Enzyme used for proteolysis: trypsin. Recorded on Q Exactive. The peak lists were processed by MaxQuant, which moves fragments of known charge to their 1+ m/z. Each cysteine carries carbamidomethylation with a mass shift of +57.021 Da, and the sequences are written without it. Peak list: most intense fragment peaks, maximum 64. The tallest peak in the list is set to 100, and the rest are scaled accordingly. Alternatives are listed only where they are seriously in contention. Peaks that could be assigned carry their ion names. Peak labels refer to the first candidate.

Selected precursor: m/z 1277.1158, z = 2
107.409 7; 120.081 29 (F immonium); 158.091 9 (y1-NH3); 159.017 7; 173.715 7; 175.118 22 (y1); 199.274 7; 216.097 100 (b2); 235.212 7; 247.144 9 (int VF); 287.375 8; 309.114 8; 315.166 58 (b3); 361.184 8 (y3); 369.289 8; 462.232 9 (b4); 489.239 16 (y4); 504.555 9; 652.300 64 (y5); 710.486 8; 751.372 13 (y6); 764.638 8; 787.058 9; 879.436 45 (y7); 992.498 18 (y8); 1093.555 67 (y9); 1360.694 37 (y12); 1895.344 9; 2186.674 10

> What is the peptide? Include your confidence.
1. SQVFSTADDNQPAVTIQVYQGER (confident)

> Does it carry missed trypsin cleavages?
No, none.